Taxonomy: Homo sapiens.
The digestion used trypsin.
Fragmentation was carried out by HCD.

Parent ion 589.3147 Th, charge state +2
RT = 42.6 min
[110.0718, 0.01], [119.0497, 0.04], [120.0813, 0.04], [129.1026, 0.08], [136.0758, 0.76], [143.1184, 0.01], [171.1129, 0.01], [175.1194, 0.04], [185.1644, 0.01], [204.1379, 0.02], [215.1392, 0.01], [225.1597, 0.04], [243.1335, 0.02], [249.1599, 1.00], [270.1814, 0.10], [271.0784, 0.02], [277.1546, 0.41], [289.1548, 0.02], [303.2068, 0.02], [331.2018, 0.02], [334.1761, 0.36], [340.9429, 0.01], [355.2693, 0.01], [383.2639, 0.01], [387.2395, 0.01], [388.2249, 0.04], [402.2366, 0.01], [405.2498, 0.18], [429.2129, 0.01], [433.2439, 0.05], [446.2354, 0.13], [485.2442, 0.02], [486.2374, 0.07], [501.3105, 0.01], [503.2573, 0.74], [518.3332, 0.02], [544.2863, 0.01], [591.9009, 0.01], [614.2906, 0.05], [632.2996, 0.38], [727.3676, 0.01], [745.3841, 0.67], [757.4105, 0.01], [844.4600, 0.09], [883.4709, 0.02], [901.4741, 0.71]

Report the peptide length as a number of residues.
Length: 11 residues.

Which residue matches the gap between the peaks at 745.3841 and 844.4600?
The distance between the peaks is 99.0759, which fits the residue mass of valine (V), 99.0684.

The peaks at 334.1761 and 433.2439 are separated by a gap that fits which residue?
The separation is 99.0678, consistent with valine (V) at residue mass 99.0684.

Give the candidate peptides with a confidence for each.
YLGVLEGPSSR
Probability: 99%

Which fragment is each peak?
175.12 → y(1)
446.24 → y(4)
503.26 → y(5)
632.30 → y(6)
745.38 → y(7)
844.46 → y(8)
901.47 → y(9)
277.15 → b(2)
334.18 → b(3)
433.24 → b(4)
429.21 → y(4)-NH3
485.24 → y(5)-H2O
614.29 → y(6)-H2O
727.37 → y(7)-H2O
883.47 → y(9)-H2O
249.16 → a(2)
405.25 → a(4)
143.12 → LG-CO internal
171.11 → LG internal
215.14 → LE-CO internal
243.13 → LE internal
270.18 → LGV internal
383.26 → LGVL internal
136.08 → imm Y

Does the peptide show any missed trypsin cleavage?
No missed sites.

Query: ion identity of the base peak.
m/z 249.1599, ion a(2), the first 2 residues (YL), charge 1+, minus CO.

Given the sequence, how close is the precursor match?
The error is +0.8 ppm relative to the theoretical m/z of 589.3142.

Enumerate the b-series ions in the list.
b2, b3 and b4.